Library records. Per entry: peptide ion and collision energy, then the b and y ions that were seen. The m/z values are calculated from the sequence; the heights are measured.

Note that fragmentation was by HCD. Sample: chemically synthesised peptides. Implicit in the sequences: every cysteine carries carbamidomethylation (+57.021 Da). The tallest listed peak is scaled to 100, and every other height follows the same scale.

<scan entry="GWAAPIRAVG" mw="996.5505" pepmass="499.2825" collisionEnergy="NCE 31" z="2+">
<data>
<ion mz="175.108" intensity="1" assignment="y2"/>
<ion mz="244.108" intensity="65" assignment="b2"/>
<ion mz="306.695" intensity="11" assignment="y6²⁺"/>
<ion mz="315.145" intensity="40" assignment="b3"/>
<ion mz="376.714" intensity="1" assignment="b7²⁺"/>
<ion mz="386.182" intensity="4" assignment="b4"/>
<ion mz="402.246" intensity="3" assignment="y4"/>
<ion mz="515.330" intensity="3" assignment="y5"/>
<ion mz="612.383" intensity="100" assignment="y6"/>
<ion mz="683.420" intensity="47" assignment="y7"/>
<ion mz="752.420" intensity="1" assignment="b7"/>
<ion mz="754.457" intensity="84" assignment="y8"/>
<ion mz="823.457" intensity="2" assignment="b8"/>
</data>
</scan>

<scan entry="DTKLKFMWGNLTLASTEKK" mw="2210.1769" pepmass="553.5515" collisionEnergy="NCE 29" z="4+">
<data>
<ion mz="147.113" intensity="28" assignment="y1"/>
<ion mz="173.092" intensity="4" assignment="b3²⁺"/>
<ion mz="217.082" intensity="11" assignment="b2"/>
<ion mz="253.153" intensity="3" assignment="y4²⁺"/>
<ion mz="275.208" intensity="17" assignment="y2"/>
<ion mz="296.669" intensity="13" assignment="y5²⁺"/>
<ion mz="332.187" intensity="20" assignment="y6²⁺"/>
<ion mz="345.177" intensity="4" assignment="b3"/>
<ion mz="388.729" intensity="16" assignment="y7²⁺"/>
<ion mz="404.250" intensity="4" assignment="y3"/>
<ion mz="432.736" intensity="3" assignment="b7²⁺"/>
<ion mz="439.253" intensity="4" assignment="y8²⁺"/>
<ion mz="458.261" intensity="10" assignment="b4"/>
<ion mz="479.252" intensity="10" assignment="b12³⁺"/>
<ion mz="505.298" intensity="16" assignment="y4"/>
<ion mz="581.327" intensity="9" assignment="y11²⁺"/>
<ion mz="585.315" intensity="6" assignment="y15³⁺"/>
<ion mz="586.356" intensity="7" assignment="b5"/>
<ion mz="592.330" intensity="63" assignment="y5"/>
<ion mz="611.308" intensity="33" assignment="b10²⁺"/>
<ion mz="663.367" intensity="100" assignment="y6"/>
<ion mz="665.708" intensity="10" assignment="y17³⁺"/>
<ion mz="667.850" intensity="38" assignment="b11²⁺"/>
<ion mz="674.367" intensity="16" assignment="y12²⁺"/>
<ion mz="718.374" intensity="35" assignment="b12²⁺"/>
<ion mz="739.887" intensity="5" assignment="y13²⁺"/>
<ion mz="774.916" intensity="9" assignment="b13²⁺"/>
<ion mz="776.451" intensity="46" assignment="y7"/>
<ion mz="877.499" intensity="8" assignment="y8"/>
</data>
</scan>

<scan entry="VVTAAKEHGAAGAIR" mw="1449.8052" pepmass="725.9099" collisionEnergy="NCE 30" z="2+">
<data>
<ion mz="175.119" intensity="9" assignment="y1"/>
<ion mz="199.144" intensity="18" assignment="b2"/>
<ion mz="300.192" intensity="14" assignment="b3"/>
<ion mz="359.240" intensity="2" assignment="y3"/>
<ion mz="371.229" intensity="13" assignment="b4"/>
<ion mz="376.712" intensity="1" assignment="y8²⁺"/>
<ion mz="416.262" intensity="7" assignment="y4"/>
<ion mz="441.233" intensity="2" assignment="y9²⁺"/>
<ion mz="442.266" intensity="15" assignment="b5"/>
<ion mz="487.299" intensity="10" assignment="y5"/>
<ion mz="505.281" intensity="18" assignment="y10²⁺"/>
<ion mz="540.799" intensity="23" assignment="y11²⁺"/>
<ion mz="558.336" intensity="7" assignment="y6"/>
<ion mz="570.361" intensity="3" assignment="b6"/>
<ion mz="576.318" intensity="29" assignment="y12²⁺"/>
<ion mz="615.357" intensity="45" assignment="y7"/>
<ion mz="626.841" intensity="100" assignment="y13²⁺"/>
<ion mz="676.376" intensity="22" assignment="y14²⁺"/>
<ion mz="699.404" intensity="22" assignment="b7"/>
<ion mz="752.416" intensity="66" assignment="y8"/>
<ion mz="836.462" intensity="14" assignment="b8"/>
<ion mz="881.459" intensity="73" assignment="y9"/>
<ion mz="964.521" intensity="2" assignment="b10"/>
<ion mz="1009.554" intensity="43" assignment="y10"/>
<ion mz="1035.558" intensity="3" assignment="b11"/>
<ion mz="1080.591" intensity="27" assignment="y11"/>
<ion mz="1151.628" intensity="12" assignment="y12"/>
<ion mz="1252.676" intensity="21" assignment="y13"/>
<ion mz="1276.701" intensity="6" assignment="b14"/>
</data>
</scan>

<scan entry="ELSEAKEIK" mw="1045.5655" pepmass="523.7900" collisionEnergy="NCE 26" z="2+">
<data>
<ion mz="147.113" intensity="31" assignment="y1"/>
<ion mz="243.134" intensity="31" assignment="b2"/>
<ion mz="260.197" intensity="74" assignment="y2"/>
<ion mz="294.689" intensity="1" assignment="y5²⁺"/>
<ion mz="330.166" intensity="4" assignment="b3"/>
<ion mz="359.211" intensity="2" assignment="y6²⁺"/>
<ion mz="389.239" intensity="8" assignment="y3"/>
<ion mz="402.727" intensity="43" assignment="y7²⁺"/>
<ion mz="459.209" intensity="2" assignment="b4"/>
<ion mz="459.269" intensity="26" assignment="y8²⁺"/>
<ion mz="517.334" intensity="14" assignment="y4"/>
<ion mz="530.246" intensity="4" assignment="b5"/>
<ion mz="588.372" intensity="28" assignment="y5"/>
<ion mz="658.341" intensity="11" assignment="b6"/>
<ion mz="717.414" intensity="17" assignment="y6"/>
<ion mz="787.383" intensity="31" assignment="b7"/>
<ion mz="804.446" intensity="100" assignment="y7"/>
<ion mz="900.467" intensity="11" assignment="b8"/>
<ion mz="917.530" intensity="2" assignment="y8"/>
</data>
</scan>

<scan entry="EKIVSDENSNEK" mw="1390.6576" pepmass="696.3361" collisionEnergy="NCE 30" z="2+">
<data>
<ion mz="147.113" intensity="6" assignment="y1"/>
<ion mz="258.145" intensity="28" assignment="b2"/>
<ion mz="371.229" intensity="61" assignment="b3"/>
<ion mz="470.297" intensity="11" assignment="b4"/>
<ion mz="591.273" intensity="9" assignment="y5"/>
<ion mz="631.815" intensity="9" assignment="y11²⁺"/>
<ion mz="720.316" intensity="18" assignment="y6"/>
<ion mz="835.343" intensity="26" assignment="y7"/>
<ion mz="922.375" intensity="93" assignment="y8"/>
<ion mz="1021.443" intensity="100" assignment="y9"/>
<ion mz="1134.527" intensity="62" assignment="y10"/>
</data>
</scan>

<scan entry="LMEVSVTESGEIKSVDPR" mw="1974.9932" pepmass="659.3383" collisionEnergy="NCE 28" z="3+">
<data>
<ion mz="175.119" intensity="4" assignment="y1"/>
<ion mz="245.132" intensity="15" assignment="b2"/>
<ion mz="272.172" intensity="100" assignment="y2"/>
<ion mz="374.174" intensity="14" assignment="b3"/>
<ion mz="473.243" intensity="4" assignment="b4"/>
<ion mz="544.291" intensity="1" assignment="y10²⁺"/>
<ion mz="573.299" intensity="2" assignment="y5"/>
<ion mz="659.336" intensity="94" assignment="y12²⁺"/>
<ion mz="659.343" intensity="94" assignment="b6"/>
<ion mz="701.394" intensity="1" assignment="y6"/>
<ion mz="708.870" intensity="3" assignment="y13²⁺"/>
<ion mz="752.386" intensity="14" assignment="y14²⁺"/>
<ion mz="801.920" intensity="11" assignment="y15²⁺"/>
<ion mz="866.442" intensity="19" assignment="y16²⁺"/>
<ion mz="931.962" intensity="5" assignment="y17²⁺"/>
<ion mz="1000.542" intensity="2" assignment="y9"/>
<ion mz="1162.530" intensity="1" assignment="b11"/>
</data>
</scan>

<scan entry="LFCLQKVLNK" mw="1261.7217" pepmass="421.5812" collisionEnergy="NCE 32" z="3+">
<data>
<ion mz="147.113" intensity="100" assignment="y1"/>
<ion mz="261.156" intensity="25" assignment="y2"/>
<ion mz="261.160" intensity="25" assignment="b2"/>
<ion mz="374.240" intensity="10" assignment="y3"/>
<ion mz="421.190" intensity="7" assignment="b3"/>
<ion mz="421.777" intensity="13" assignment="y7²⁺"/>
<ion mz="473.308" intensity="11" assignment="y4"/>
<ion mz="501.792" intensity="16" assignment="y8²⁺"/>
<ion mz="501.794" intensity="16" assignment="b8²⁺"/>
<ion mz="575.326" intensity="12" assignment="y9²⁺"/>
<ion mz="601.403" intensity="11" assignment="y5"/>
<ion mz="729.462" intensity="15" assignment="y6"/>
<ion mz="842.546" intensity="11" assignment="y7"/>
<ion mz="889.496" intensity="4" assignment="b7"/>
</data>
</scan>

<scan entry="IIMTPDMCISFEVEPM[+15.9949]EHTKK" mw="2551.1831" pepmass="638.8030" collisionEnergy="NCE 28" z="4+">
<data>
<ion mz="147.113" intensity="14" assignment="y1"/>
<ion mz="227.175" intensity="49" assignment="b2"/>
<ion mz="275.208" intensity="5" assignment="y2"/>
<ion mz="358.216" intensity="6" assignment="b3"/>
<ion mz="443.726" intensity="19" assignment="y7²⁺"/>
<ion mz="459.264" intensity="18" assignment="b4"/>
<ion mz="464.227" intensity="6" assignment="y11³⁺"/>
<ion mz="508.247" intensity="8" assignment="y8²⁺"/>
<ion mz="557.782" intensity="20" assignment="y9²⁺"/>
<ion mz="584.276" intensity="11" assignment="y14³⁺"/>
<ion mz="622.303" intensity="33" assignment="y10²⁺"/>
<ion mz="671.343" intensity="21" assignment="b6"/>
<ion mz="695.837" intensity="47" assignment="y11²⁺"/>
<ion mz="698.650" intensity="44" assignment="y17³⁺"/>
<ion mz="739.353" intensity="100" assignment="y12²⁺"/>
<ion mz="795.895" intensity="37" assignment="y13²⁺"/>
<ion mz="802.384" intensity="13" assignment="b7"/>
<ion mz="875.911" intensity="13" assignment="y14²⁺"/>
<ion mz="886.445" intensity="42" assignment="y7"/>
<ion mz="962.414" intensity="15" assignment="b8"/>
<ion mz="1015.488" intensity="13" assignment="y8"/>
<ion mz="1047.471" intensity="11" assignment="y17²⁺"/>
</data>
</scan>

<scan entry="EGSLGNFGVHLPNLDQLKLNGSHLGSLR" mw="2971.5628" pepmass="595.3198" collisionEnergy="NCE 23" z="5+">
<data>
<ion mz="175.119" intensity="5" assignment="y1"/>
<ion mz="187.071" intensity="19" assignment="b2"/>
<ion mz="228.138" intensity="6" assignment="y6³⁺"/>
<ion mz="273.174" intensity="4" assignment="y5²⁺"/>
<ion mz="274.103" intensity="26" assignment="b3"/>
<ion mz="341.703" intensity="8" assignment="y6²⁺"/>
<ion mz="387.187" intensity="6" assignment="b4"/>
<ion mz="432.257" intensity="39" assignment="y4"/>
<ion mz="432.258" intensity="39" assignment="y12³⁺"/>
<ion mz="470.752" intensity="3" assignment="y9²⁺"/>
<ion mz="474.944" intensity="14" assignment="y13³⁺"/>
<ion mz="513.286" intensity="4" assignment="y14³⁺"/>
<ion mz="527.294" intensity="17" assignment="y10²⁺"/>
<ion mz="545.341" intensity="21" assignment="y5"/>
<ion mz="588.995" intensity="7" assignment="y16³⁺"/>
<ion mz="591.341" intensity="22" assignment="y11²⁺"/>
<ion mz="621.346" intensity="100" assignment="y17³⁺"/>
<ion mz="659.041" intensity="25" assignment="y18³⁺"/>
<ion mz="678.365" intensity="12" assignment="b19³⁺"/>
<ion mz="704.727" intensity="38" assignment="y19³⁺"/>
<ion mz="718.370" intensity="6" assignment="b14²⁺"/>
<ion mz="756.757" intensity="20" assignment="y21³⁺"/>
<ion mz="769.426" intensity="8" assignment="y14²⁺"/>
<ion mz="769.432" intensity="8" assignment="y7"/>
<ion mz="805.780" intensity="12" assignment="y22³⁺"/>
<ion mz="862.802" intensity="13" assignment="y24³⁺"/>
<ion mz="931.516" intensity="8" assignment="y17²⁺"/>
</data>
</scan>